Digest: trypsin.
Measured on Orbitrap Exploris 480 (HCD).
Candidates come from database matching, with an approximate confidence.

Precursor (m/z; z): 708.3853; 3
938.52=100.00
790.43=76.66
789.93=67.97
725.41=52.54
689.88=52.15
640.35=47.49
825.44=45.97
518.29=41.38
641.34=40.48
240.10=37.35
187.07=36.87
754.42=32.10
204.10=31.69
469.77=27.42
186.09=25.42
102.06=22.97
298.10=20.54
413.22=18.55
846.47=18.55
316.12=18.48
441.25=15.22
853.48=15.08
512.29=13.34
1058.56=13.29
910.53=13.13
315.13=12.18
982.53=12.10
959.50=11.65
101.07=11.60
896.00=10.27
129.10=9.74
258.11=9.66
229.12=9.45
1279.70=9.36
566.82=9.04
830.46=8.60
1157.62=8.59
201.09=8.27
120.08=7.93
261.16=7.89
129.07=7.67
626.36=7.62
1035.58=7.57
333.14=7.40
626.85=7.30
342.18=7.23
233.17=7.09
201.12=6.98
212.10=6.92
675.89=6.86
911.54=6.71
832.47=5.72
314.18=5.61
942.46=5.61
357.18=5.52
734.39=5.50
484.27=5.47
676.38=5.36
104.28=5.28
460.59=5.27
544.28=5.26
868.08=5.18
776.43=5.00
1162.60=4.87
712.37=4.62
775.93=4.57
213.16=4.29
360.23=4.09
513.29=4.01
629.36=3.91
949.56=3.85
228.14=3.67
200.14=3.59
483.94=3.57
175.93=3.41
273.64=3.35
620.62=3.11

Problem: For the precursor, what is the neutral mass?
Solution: Neutral mass: 2122.134 Da; formula: (m/z − 1.00728) × 3.

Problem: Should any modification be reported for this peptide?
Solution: No reportable modification.

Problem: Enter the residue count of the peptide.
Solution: 19 residues long.

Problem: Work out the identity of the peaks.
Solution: y2 +QG = 204.10 | y3 +E = 333.14 | b7 = 825.44 | b7++ = 413.22 | b8 +L = 938.52 | b8++ = 469.77 | b9 +P = 1035.58 | b9++ = 518.29 | b10++ +P = 566.82 | b11 +F = 1279.70 | b11++ = 640.35 | b12++ +V = 689.88 | b13++ +A = 725.41 | b14++ +E = 789.93 | b15++ +L = 846.47 | b16++ +V = 896.00 | y2-H2O = 186.09 | y2-NH3 = 187.07 | y3-H2O = 315.13 | y3-NH3 = 316.12 | a8 = 910.53 | internal AE = 201.09 | internal VE-CO = 201.12 | internal LV = 213.16 | internal VE = 229.12 | internal EQ-H2O = 240.10 | internal EQ = 258.11 | internal PPF = 342.18 | internal VEQ = 357.18 | internal PPFV = 441.25 | internal PPFVA = 512.29 | imm(Q) = 101.07 | imm(E) = 102.06 | imm(F) = 120.08 | b14++ isotope = 790.43

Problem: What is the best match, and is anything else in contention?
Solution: IHRAAFELPPFVAELVEQG 99%